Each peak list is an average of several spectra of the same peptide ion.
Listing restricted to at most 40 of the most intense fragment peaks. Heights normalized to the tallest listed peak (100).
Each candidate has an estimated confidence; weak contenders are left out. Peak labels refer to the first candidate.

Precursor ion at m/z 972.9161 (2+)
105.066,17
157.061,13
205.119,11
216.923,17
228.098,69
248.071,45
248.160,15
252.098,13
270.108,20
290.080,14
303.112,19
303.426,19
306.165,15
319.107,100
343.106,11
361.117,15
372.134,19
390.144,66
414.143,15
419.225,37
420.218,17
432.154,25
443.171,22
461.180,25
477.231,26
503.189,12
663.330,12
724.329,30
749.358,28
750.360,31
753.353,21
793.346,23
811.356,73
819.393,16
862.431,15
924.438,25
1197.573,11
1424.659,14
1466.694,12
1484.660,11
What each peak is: 248.160 [y(2)], 419.225 [y(4)], 749.358 [y(7)], 862.431 [y(8)], 1484.660 [y(13)], 248.071 [b(2)], 319.107 [b(3)], 390.144 [b(4)], 461.180 [b(5)], 372.134 [b(4)-H2O], 443.171 [b(5)-H2O], 303.112 [int. C[Carbamidomethyl]AA]
Shortlist:
1. SC[Carbamidomethyl]AAAGTEC[Cysteinyl]LISGWGNTK, near certain
Formula: C78H125N23O29S3
Intensity explained: 40%
Bond coverage: 8 of 17

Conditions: The sample was obtained from Escherichia coli. Fragment ions were generated by HCD.